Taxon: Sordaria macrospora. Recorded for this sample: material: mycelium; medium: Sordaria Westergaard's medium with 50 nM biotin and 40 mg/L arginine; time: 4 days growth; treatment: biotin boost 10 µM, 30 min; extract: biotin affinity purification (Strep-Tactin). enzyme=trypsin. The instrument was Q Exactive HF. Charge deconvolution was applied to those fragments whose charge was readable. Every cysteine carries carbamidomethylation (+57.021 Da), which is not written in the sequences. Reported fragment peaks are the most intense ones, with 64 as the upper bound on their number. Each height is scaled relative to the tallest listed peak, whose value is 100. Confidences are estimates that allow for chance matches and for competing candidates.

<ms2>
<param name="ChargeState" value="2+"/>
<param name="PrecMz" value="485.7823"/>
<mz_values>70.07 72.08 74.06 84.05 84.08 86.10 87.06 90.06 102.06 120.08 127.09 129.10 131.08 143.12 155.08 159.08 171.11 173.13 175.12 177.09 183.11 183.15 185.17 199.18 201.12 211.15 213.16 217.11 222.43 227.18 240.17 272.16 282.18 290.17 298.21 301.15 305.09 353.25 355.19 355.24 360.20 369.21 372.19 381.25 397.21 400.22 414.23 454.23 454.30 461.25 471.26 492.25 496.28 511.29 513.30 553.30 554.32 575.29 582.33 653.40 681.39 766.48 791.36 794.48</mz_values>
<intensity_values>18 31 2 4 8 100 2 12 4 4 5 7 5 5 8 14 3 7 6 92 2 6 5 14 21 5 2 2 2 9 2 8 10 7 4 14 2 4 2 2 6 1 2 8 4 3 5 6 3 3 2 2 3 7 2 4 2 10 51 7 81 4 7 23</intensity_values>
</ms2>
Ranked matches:
- KGDPLAVLSA - very strong
Modifications: none
Molecular formula: C43H75N11O14
Theoretical neutral mass: 969.5495 Da
Precursor mass error: +0.6 ppm
Share of listed intensity explained: 79%
Bond coverage: 6 of 9
Source protein: Pyruvate carboxylase (SMACR_05967, A0A8S8ZUM7)
Protein positions: 1103-1112
Measured neutral mass: 969.550 Da
Ion assignments: imm. L/I at 86.10, y2 at 177.09, b7 at 681.39, b6 at 582.33, imm. V at 72.08, b8 at 794.48, internal-LS at 201.12, imm. P at 70.07, b3 at 301.15, y2-H2O at 159.08, y1 at 90.06, internal-PLA at 282.18, internal-PLAV at 381.25, y3-H2O at 272.16, imm. K-NH3 at 84.08, internal-LS-CO at 173.13, b5 at 511.29, a7 at 653.40, y3 at 290.17, internal-PL-CO at 183.15, internal-AV-CO at 143.12, internal-PL at 211.15, internal-VL-CO at 185.17, internal-DPLA at 397.21, a8 at 766.48, internal-AV at 171.11, internal-LS-H2O at 183.11, internal-VL at 213.16